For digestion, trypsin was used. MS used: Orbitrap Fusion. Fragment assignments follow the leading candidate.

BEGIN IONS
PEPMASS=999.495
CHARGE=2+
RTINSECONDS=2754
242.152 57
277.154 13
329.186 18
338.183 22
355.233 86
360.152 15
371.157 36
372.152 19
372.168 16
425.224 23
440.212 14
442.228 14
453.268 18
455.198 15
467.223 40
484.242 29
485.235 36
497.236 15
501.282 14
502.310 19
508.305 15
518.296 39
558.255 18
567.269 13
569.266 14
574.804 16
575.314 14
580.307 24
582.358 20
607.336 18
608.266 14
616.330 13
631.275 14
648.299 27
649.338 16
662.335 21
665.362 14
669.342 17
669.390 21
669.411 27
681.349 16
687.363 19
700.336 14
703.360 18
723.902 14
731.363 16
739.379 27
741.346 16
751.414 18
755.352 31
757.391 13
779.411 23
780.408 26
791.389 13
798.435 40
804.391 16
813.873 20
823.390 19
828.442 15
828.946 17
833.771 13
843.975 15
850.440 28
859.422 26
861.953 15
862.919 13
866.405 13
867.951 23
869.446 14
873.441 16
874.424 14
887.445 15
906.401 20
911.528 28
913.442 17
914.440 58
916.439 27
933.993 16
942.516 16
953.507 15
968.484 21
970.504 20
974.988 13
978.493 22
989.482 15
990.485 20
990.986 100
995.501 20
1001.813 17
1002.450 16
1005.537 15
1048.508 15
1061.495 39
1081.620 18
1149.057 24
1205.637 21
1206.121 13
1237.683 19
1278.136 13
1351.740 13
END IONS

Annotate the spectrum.
y2+ +YR (338.183) | y3+ +E (467.223) | y4+ +I (580.307) | y7+ +GNY (914.440) | y8+ +F (1061.495) | b2+ +IQ (242.152) | b3+ +I (355.233) | b4+ +Y (518.296) | b5+ +F (665.362) | b6+ +N (779.411) | y9-NH3++ (558.255) | y13-NH3++ (813.873) | a6+ (751.414) | p-H2O++ (990.485) | p-NH3++ (990.986)

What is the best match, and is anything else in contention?
IQIYFNSAFGNYIEYR - 0.90

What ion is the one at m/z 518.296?
The peak at m/z 518.296 comes from b4+, that is, the first 4 residues (IQIY), charge 1+.

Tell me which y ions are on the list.
y2, y3, y4, y7 and y8.

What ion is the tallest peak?
m/z 990.986 is p-NH3++: the whole peptide after loss of ammonia.

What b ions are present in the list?
b2, b3, b4, b5 and b6.